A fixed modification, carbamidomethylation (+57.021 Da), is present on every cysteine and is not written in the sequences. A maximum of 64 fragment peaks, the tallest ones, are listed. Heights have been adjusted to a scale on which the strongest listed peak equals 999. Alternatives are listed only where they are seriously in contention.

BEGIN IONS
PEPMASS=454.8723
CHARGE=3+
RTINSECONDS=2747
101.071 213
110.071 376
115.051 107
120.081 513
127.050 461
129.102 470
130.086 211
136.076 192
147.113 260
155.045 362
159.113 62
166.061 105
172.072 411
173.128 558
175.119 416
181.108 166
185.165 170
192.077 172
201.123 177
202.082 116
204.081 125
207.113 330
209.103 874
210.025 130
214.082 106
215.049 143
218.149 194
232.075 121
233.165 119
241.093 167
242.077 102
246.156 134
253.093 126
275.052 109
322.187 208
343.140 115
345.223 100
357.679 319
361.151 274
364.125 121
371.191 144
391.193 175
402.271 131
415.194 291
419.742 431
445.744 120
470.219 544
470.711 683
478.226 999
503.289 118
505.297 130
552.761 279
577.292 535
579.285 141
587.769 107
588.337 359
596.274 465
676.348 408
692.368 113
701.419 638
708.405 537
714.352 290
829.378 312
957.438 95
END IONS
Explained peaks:
| m/z | ion |
|---|---|
| 101.071 | imm. Q |
| 110.071 | imm. H |
| 120.081 | imm. F |
| 155.045 | b2-NH3 |
| 172.072 | b2 |
| 175.119 | y1 |
| 202.082 | int. NS |
| 241.093 | b3-H2O |
| 242.077 | b3-NH3 |
| 253.093 | int. DH |
| 357.679 | y6++ |
| 391.193 | y3 |
| 415.194 | y7++ |
| 470.219 | y8-H2O++ |
| 470.711 | y8-NH3++ |
| 478.226 | y4 |
| 552.761 | y9++ |
| 577.292 | y5 |
| 596.274 | y10++ |
| 714.352 | y6 |
| 829.378 | y7 |
| 957.438 | y8 |
Ranked matches:
* GNSFQDHVSSER [99%]
Chemical formula: C55H83N19O22 | Calculated monoisotopic mass: 1361.5960 Da | Precursor mass error: -0.7 ppm | Protein: Second ferric pyoverdine receptor FpvB (fpvB, Q9HWL3) | Position in protein: 304-315 | Precursor neutral mass: 1361.595 Da

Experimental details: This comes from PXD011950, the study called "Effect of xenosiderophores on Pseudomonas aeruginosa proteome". Derived from Pseudomonas aeruginosa PAO1. For digestion, trypsin was used. The instrument in this experiment was Q Exactive.